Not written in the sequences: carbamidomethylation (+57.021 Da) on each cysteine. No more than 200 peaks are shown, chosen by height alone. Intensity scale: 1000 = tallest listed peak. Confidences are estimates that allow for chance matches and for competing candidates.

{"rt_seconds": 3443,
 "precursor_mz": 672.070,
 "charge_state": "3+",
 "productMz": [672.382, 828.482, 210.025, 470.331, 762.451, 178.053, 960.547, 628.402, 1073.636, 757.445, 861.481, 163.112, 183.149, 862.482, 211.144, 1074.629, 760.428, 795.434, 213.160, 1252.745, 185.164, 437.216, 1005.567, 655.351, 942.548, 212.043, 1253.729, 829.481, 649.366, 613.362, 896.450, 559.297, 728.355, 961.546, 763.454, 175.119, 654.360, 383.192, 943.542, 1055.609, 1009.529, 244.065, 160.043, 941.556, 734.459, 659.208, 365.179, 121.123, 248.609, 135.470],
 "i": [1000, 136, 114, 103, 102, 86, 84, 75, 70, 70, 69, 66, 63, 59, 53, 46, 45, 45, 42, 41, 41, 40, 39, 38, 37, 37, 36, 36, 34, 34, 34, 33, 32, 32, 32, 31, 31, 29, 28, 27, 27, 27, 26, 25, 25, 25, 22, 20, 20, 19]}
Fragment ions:
183.149 int. LP-CO
185.164 a2
211.144 int. LP
213.160 b2
437.216 int. IGEH
470.331 y4
628.402 y6
649.366 b6
734.459 a7
757.445 y7
762.451 b7
763.454 b7 isotope
828.482 y8
829.481 y8 isotope
942.548 b9-H2O
960.547 b9
961.546 b9 isotope
1073.636 b10
1252.745 y12
Shortlist:
1. VLIGEHLPTLLAESAPLIK 75%
2. VIIGEHLPTLLAESAPLIK 25%
Mass alone cannot separate the I and L versions.

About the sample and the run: Proteolytic enzyme: trypsin. The measurements used Q Exactive as the mass spectrometer and HCD for fragmentation.